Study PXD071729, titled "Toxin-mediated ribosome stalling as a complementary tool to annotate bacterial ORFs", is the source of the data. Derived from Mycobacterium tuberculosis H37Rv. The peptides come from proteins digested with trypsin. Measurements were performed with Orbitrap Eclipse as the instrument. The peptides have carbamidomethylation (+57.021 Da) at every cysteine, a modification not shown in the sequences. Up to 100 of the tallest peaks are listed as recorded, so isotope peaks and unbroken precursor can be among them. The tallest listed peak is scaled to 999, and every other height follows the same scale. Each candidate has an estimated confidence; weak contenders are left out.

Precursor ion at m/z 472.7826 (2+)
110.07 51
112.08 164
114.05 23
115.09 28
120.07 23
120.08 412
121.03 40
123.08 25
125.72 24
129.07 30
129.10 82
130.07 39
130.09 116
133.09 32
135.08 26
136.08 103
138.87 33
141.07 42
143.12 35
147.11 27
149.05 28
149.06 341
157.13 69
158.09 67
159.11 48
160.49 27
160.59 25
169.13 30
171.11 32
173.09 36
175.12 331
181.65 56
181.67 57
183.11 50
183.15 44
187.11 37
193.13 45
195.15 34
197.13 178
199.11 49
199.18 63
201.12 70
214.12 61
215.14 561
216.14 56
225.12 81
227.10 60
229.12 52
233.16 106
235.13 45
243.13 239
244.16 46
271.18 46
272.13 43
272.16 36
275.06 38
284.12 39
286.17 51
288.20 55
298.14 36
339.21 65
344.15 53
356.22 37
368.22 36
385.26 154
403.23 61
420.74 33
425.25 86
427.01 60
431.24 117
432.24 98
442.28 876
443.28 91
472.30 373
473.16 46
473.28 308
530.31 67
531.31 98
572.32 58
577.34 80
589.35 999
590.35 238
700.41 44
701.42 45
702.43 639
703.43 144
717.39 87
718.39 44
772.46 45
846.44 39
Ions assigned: 175.12 y1 +R | 288.20 y2 +L | 385.26 y3 +P | 442.28 y4 +G | 589.35 y5 +F | 702.43 y6 +L | 243.13 b2 +EL | 356.22 b3 +L | 158.09 y1-NH3 | 271.18 y2-NH3 | 425.25 y4-NH3 | 572.32 y5-NH3 | 225.12 b2-H2O | 215.14 a2 | 120.08 Imm-F | 216.14 a2 iso1 | 443.28 y4 iso1 | 590.35 y5 iso1 | 703.43 y6 iso1
Peptide call: ELLFGPLR (99%)
Modifications: none
Precursor mass error: +1.6 ppm
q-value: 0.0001
Source protein: HTH hxlR-type domain-containing protein (Rv1725c, P71983)
Location: 28-35
Species: Mycobacterium tuberculosis
Observed mass: 943.551 Da
Order taken from the database: E1-L2